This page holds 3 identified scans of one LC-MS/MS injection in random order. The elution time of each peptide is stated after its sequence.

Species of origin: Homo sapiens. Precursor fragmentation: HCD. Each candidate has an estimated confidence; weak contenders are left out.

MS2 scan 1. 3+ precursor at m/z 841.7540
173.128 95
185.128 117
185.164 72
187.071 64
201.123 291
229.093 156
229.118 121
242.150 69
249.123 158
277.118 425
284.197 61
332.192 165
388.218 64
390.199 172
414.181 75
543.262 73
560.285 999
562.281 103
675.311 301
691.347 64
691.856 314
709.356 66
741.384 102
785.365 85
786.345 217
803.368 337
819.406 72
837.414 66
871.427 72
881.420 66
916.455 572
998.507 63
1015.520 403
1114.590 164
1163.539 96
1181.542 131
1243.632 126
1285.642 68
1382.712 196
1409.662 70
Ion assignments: 332.192: y3; 560.285: y5; 675.311: y6; 803.368: y7; 916.455: y8; 1015.520: y9; 1114.590: y10; 1243.632: y11; 277.118: b2; 390.199: b3; 709.356: b6; 837.414: b8; 1181.542: b12; 1409.662: b14; 543.262: y5-17; 785.365: y7-18; 786.345: y7-17; 691.347: b6-18; 819.406: b8-18; 1163.539: b12-18; 249.123: a2; 187.071: internal GE; 201.123: internal EV-28; 229.118: internal EV; 242.150: internal IQ; 414.181: internal PMGQ
Shortlist:
* FEIFTAGAGTGEVEVVIQDPMGQK, probability 99%
Eluted at 210.4 min

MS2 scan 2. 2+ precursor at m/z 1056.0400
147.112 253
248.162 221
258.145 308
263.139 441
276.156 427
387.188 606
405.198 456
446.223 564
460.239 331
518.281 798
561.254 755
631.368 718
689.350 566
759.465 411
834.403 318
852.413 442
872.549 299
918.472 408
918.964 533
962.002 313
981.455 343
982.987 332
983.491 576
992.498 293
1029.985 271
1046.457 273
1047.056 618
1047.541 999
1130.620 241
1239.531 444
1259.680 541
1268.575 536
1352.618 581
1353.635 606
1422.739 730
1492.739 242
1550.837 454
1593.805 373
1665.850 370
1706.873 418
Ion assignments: 147.112: y1; 276.156: y2; 405.198: y3; 518.281: y4; 631.368: y5; 759.465: y6; 872.549: y7; 1130.620: y9; 1259.680: y10; 1422.739: y11; 1550.837: y12; 1665.850: y13; 962.002: y15^2; 446.223: b4; 561.254: b5; 689.350: b6; 852.413: b7; 981.455: b8; 1239.531: b10; 1352.618: b11; 1593.805: b13; 1706.873: b14; 918.472: b15^2; 982.987: b16^2; 258.145: y2-18; 387.188: y3-18; 834.403: b7-18; 1047.056: p-18^2; 1047.541: p-17^2; 983.491: b16^2 isotope
Shortlist:
* STKEDKYEEEIKLLEEK, probability 99%
Eluted at 77.9 min

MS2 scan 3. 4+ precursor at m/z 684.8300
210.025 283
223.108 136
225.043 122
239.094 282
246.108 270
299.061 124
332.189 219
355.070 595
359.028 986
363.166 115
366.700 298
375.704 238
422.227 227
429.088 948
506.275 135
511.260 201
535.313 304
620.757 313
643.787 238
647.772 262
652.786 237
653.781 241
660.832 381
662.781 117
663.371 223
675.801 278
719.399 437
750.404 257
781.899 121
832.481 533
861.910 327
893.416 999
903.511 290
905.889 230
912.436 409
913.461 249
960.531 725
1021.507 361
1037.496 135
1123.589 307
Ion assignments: 506.275: y4; 893.416: y8; 1021.507: y9; 511.260: y9^2; 660.832: y12^2; 781.899: y14^2; 861.910: y15^2; 912.436: y16^2; 1037.496: y18^2; 422.227: b3; 535.313: b4; 663.371: b5; 332.189: b5^2; 750.404: b6; 375.704: b6^2; 913.461: b7; 366.700: b6-18^2; 643.787: b10-17^2
Shortlist:
* RHQIQSYTC(cam)EIDALKGTNDSLMR, probability 90%
Eluted at 92.2 min